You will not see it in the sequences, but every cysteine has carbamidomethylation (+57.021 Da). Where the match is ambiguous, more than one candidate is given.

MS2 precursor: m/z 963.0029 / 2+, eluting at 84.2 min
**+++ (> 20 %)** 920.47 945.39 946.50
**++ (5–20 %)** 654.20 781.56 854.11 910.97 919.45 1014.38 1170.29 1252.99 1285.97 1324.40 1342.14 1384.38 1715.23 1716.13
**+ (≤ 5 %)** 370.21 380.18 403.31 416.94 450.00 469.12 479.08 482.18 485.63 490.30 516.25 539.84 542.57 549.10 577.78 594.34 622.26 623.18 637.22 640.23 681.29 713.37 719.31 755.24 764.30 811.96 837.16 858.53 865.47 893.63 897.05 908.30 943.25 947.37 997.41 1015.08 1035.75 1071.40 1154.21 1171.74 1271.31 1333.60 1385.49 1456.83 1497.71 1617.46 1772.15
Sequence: VSQLLVDGVCTVANCVGK(+6)
ID confidence: very strong, 99%
Mods: a heavy SILAC label on K18
Formula: C74[13C]6H139N23O27S2
Precursor error: +3.1 ppm
Bonds covered: 8 of 17
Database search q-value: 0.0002
Protein match: Spartin (Spart, Q8R1X6)
Taxon: Mus musculus
What each peak is: y9 at 1014.38, y11 at 1170.29, y6 at 654.20, y13 at 1384.38, y8 at 854.11, b7 at 755.24, y6-NH3 at 637.22, b6 at 640.23, b6-H2O at 622.26, y4 at 469.12, y13 M+1 at 1385.49, y9-NH3 at 997.41, b10 at 1071.40, y14 at 1497.71

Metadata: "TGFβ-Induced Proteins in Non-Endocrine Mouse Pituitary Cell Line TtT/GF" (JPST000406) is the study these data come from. This sample is of Mus musculus origin. Experimental condition: strain: TtT/GF; material: cultured cells; silac mix: vehicle (light) and SB431542 TGFβ receptor I inhibitor (heavy); fraction: fraction 11. Proteolysis: trypsin. Instrument: LTQ Orbitrap. Fragment masses are of low resolution, good to about 0.5 m/z.